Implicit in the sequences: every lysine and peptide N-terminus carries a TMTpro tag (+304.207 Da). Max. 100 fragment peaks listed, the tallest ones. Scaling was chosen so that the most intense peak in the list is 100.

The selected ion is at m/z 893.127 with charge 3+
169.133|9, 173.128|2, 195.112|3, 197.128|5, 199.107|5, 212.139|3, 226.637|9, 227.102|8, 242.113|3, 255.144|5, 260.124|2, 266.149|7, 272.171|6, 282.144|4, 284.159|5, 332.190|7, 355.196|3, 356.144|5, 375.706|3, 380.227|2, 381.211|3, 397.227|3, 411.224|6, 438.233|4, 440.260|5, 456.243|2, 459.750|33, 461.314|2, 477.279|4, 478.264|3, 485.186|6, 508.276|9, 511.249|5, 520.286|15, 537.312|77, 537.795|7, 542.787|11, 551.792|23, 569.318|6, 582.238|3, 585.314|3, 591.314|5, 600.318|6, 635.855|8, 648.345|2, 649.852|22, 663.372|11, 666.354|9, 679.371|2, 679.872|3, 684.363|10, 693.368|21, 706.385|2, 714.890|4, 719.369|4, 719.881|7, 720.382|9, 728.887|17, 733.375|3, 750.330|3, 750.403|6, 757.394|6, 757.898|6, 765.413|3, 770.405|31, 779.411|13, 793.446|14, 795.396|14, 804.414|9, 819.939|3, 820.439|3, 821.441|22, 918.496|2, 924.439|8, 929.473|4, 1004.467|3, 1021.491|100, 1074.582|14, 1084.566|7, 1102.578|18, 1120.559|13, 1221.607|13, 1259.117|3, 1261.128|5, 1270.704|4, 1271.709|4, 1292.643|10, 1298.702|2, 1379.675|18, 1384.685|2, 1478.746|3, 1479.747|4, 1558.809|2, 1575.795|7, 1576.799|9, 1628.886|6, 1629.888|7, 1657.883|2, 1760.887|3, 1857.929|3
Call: RSDSAPPSPVSATVPEEEPPAPR
Match confidence: 0.99
Chemical formula: C109[13C]7H186N30[15N]2O40
Cleavages seen: 19 of 22
Protein: Junctophilin-2 (Jph2, Q9ET78)
Location: 590-612
Organism: Mus musculus
Annotated peaks: 1021.491 is y9, 537.312 is y5, 459.750 is b6 2+, 770.405 is b13-H2O 2+, 551.792 is b8 2+, 821.441 is b5, 649.852 is b10 2+, 693.368 is b11 2+, 1102.578 is b8, 1379.675 is y13, 728.887 is b12 2+, 520.286 is y5-NH3, 795.396 is y7, 793.446 is a5, 1074.582 is a8, 779.411 is b13 2+, 1221.607 is y11, 1120.559 is y10, 542.787 is b8-H2O 2+, 663.372 is b3, 684.363 is b11-H2O 2+, 1292.643 is y12, 1576.799 is y15 isotope, 720.382 is b12-H2O 2+ isotope, 666.354 is y6, 508.276 is b7 2+, 169.133 is int. PV-CO, 804.414 is b5-NH3, 227.102 is int. PE, 924.439 is y8, 719.881 is b12-H2O 2+, 1084.566 is b8-H2O, 1575.795 is y15, 266.149 is int. APP, 332.190 is b3 2+, 411.224 is b5 2+, 485.186 is int. PEEE, 600.318 is b9 2+, 750.403 is b4, 272.171 is y2, 440.260 is y4, 199.107 is int. PE-CO, 591.314 is b9-H2O 2+, 356.144 is int. PEE, 197.128 is int. PV, 255.144 is y2-NH3, 511.249 is y9 2+, 284.159 is int. SPV, 282.144 is int. PPS, 1271.709 is a10 isotope, 1270.704 is a10, 1479.747 is y14 isotope, 381.211 is int. PSPV, 375.706 is b4 2+, 820.439 is b14-NH3 2+, 1478.746 is y14, 242.113 is int. SAT-H2O, 355.196 is int. PVSA, 478.264 is int. PPSPV, 1004.467 is y9-NH3, 733.375 is b4-NH3, 819.939 is b14-H2O 2+, 195.112 is int. PP, 582.238 is int. PEEEP, 1298.702 is b10, 648.345 is y6-H2O, 456.243 is int. PVSAT, 918.496 is b6, 461.314 is b1, 260.124 is int. SAT

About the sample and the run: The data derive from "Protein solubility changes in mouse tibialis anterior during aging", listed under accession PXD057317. Origin (species): Mus musculus. The study examines age-related changes in protein solubility (the insoluble proteome) in mouse tibialis anterior muscle. Soluble and insoluble tissue fractions from mice of different ages were labelled with 18-plex TMT, pooled, and fractionated before LC-MS/MS. Experimental condition: material: tibialis anterior muscle; fraction: 30. Digest: trypsin. Mass spectrometer: Orbitrap Exploris 480. Fragmentation method: HCD.